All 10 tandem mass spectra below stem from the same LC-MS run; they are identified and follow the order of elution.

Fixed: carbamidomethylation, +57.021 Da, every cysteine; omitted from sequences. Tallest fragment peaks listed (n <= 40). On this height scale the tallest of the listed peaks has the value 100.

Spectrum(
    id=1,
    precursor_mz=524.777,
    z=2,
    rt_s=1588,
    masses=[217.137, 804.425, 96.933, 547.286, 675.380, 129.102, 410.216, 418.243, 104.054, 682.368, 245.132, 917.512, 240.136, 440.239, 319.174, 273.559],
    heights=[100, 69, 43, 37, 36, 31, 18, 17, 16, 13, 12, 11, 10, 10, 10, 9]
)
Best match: MIEKEVGSR
Match probability: 99%
Next best: none
Intensity explained: 70%
Peak assignments: 104.054 = immonium M, 217.137 = a2, 245.132 = b2, 319.174 = y3, 418.243 = y4, 547.286 = y5, 675.380 = y6, 804.425 = y7, 917.512 = y8

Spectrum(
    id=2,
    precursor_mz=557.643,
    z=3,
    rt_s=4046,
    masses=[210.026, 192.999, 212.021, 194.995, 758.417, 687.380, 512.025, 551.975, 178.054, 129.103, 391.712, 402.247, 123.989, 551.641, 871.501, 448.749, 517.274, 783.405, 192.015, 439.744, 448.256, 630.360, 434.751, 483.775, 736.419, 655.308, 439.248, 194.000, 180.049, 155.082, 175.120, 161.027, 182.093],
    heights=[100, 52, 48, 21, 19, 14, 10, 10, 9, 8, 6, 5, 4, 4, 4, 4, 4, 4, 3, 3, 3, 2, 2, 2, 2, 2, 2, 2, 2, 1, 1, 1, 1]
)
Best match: QATKDAGKIAGLDVQR
Match probability: 99%
Next best: none
Intensity explained: 24%
Peak assignments: 175.120 = y1, 182.093 = b2-H2O, 391.712 = b8-H2O++, 402.247 = y3, 448.256 = b9-H2O++, 448.749 = b9-NH3++, 483.775 = b10-H2O++, 517.274 = y4, 551.641 = precursor-H2O+++, 551.975 = precursor-NH3+++, 630.360 = y5, 655.308 = b7-NH3, 687.380 = y6, 736.419 = y14++, 758.417 = y7, 783.405 = b8-NH3, 871.501 = y8

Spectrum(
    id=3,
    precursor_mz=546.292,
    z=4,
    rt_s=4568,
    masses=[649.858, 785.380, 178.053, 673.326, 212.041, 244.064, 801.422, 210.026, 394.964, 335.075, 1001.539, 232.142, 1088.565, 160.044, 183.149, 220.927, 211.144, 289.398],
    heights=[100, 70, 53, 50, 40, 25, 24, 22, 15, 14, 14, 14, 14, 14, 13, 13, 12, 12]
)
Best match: KLAEDNNVPLSSIKGTGPEGR
Match probability: 90%
Next best: none
Intensity explained: 60%
Peak assignments: 183.149 = int(PL-CO), 211.144 = int(PL), 232.142 = y2, 649.858 = y13++, 673.326 = y7, 785.380 = b7, 801.422 = y8, 1001.539 = y10, 1088.565 = y11

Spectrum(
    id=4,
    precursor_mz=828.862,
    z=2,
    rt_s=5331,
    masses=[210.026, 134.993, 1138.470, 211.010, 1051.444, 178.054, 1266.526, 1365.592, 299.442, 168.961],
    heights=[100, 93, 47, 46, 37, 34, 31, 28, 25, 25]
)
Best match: QYVQSPEVMEMCR
Match probability: 90%
Next best: none
Intensity explained: 31%
Peak assignments: 1051.444 = y8, 1138.470 = y9, 1266.526 = y10, 1365.592 = y11

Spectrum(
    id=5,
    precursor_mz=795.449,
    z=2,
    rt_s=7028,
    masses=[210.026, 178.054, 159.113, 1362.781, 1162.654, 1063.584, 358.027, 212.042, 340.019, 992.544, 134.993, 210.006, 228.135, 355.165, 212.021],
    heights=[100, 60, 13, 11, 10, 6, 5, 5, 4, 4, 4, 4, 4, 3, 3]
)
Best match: VQSIVAEIFGKSPSK
Match probability: 90%
Next best: none
Intensity explained: 15%
Peak assignments: 228.135 = b2, 992.544 = y9, 1063.584 = y10, 1162.654 = y11, 1362.781 = y13

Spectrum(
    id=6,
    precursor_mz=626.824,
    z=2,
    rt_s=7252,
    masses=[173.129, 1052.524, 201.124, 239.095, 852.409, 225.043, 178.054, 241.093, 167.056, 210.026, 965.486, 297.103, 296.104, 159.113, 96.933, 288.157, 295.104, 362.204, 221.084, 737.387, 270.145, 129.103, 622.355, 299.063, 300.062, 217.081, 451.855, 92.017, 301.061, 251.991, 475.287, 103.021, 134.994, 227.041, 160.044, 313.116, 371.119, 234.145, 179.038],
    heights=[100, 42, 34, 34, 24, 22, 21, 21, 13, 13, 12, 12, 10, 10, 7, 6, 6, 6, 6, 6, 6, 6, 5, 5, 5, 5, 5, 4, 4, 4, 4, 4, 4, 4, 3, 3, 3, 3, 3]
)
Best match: SLSLDDFIQSK
Match probability: 99%
Next best: none
Intensity explained: 52%
Peak assignments: 129.103 = y1-H2O, 173.129 = a2, 201.124 = b2, 234.145 = y2, 270.145 = b3-H2O, 288.157 = b3, 362.204 = y3, 475.287 = y4, 622.355 = y5, 737.387 = y6, 852.409 = y7, 965.486 = y8, 1052.524 = y9

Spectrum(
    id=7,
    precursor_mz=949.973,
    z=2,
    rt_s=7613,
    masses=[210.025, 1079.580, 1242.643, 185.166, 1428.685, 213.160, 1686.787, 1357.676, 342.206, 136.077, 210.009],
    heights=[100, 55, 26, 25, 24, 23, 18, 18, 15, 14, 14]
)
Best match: LVEEADYQSTAELFGVK
Match probability: 90%
Next best: none
Intensity explained: 66%
Peak assignments: 136.077 = immonium Y, 185.166 = a2, 213.160 = b2, 342.206 = b3, 1079.580 = y10, 1242.643 = y11, 1357.676 = y12, 1428.685 = y13, 1686.787 = y15

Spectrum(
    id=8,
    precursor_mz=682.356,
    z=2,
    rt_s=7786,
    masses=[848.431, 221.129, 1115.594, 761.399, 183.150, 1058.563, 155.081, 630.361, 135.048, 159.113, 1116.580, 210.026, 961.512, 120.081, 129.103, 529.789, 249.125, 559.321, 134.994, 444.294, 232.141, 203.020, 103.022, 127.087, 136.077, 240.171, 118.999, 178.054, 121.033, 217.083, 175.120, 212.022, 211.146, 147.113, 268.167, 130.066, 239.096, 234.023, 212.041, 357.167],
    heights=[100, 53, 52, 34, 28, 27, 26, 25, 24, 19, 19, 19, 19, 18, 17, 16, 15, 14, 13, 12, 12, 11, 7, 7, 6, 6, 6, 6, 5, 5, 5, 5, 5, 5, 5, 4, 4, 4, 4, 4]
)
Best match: TFGPISMADIVGR
Match probability: 99%
Next best: none
Intensity explained: 71%
Peak assignments: 120.081 = immonium F, 127.087 = int(GP-CO), 155.081 = int(GP), 175.120 = y1, 183.150 = int(PI-CO), 211.146 = int(PI), 221.129 = a2, 232.141 = y2, 249.125 = b2, 268.167 = int(GPI), 444.294 = y4, 529.789 = y10++, 559.321 = y5, 630.361 = y6, 761.399 = y7, 848.431 = y8, 961.512 = y9, 1058.563 = y10, 1115.594 = y11

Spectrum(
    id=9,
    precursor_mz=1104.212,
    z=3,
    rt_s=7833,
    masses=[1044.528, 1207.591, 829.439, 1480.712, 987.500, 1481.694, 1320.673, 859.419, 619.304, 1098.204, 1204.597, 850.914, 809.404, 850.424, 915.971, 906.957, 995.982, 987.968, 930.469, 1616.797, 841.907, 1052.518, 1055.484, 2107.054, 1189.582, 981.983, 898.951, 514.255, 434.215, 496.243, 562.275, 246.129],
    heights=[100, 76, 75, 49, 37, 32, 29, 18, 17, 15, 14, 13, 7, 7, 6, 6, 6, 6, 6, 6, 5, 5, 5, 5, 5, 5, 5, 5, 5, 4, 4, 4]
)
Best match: QVEKEFRESAPSLDTICLYGGTPIGQQMR
Match probability: 90%
Next best: none
Intensity explained: 87%
Peak assignments: 434.215 = y3, 514.255 = y10-NH3++, 562.275 = y4, 619.304 = y5, 829.439 = y7, 850.424 = b15-H2O++, 850.914 = b15-NH3++, 859.419 = b15++, 906.957 = b16-H2O++, 915.971 = b16++, 930.469 = y8, 987.500 = y9, 995.982 = b17++, 1044.528 = y10, 1052.518 = b18++, 1098.204 = precursor-H2O+++, 1189.582 = y11-H2O, 1204.597 = b10, 1207.591 = y11, 1320.673 = y12, 1480.712 = y13, 1616.797 = b14, 2107.054 = y19

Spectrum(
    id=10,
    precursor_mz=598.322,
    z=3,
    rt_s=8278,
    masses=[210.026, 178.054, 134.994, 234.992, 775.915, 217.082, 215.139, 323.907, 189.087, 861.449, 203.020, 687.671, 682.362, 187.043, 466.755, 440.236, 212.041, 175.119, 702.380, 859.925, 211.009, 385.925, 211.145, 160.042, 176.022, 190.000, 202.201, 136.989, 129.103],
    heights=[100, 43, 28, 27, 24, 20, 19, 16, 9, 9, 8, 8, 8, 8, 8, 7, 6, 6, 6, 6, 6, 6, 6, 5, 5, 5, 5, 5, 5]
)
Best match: ELFSLRDIHEIHQR
Match probability: 90%
Next best: none
Intensity explained: 21%
Peak assignments: 175.119 = y1, 215.139 = a2, 440.236 = y3, 466.755 = y7++, 682.362 = y5, 702.380 = y11++, 775.915 = y12++, 861.449 = b7

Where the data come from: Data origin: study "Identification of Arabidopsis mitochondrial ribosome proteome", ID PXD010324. Source organism: Arabidopsis thaliana. The study defines the protein composition of the Arabidopsis mitochondrial ribosome. Mitoribosomes were immunopurified from flower mitochondria of an rPPR1-HA line under different KCl concentrations, in triplicate. Monosomes from wild-type cell-culture mitochondria were also separated on sucrose gradients. The peptides come from proteins digested with trypsin. Mass spectrometer: Q Exactive.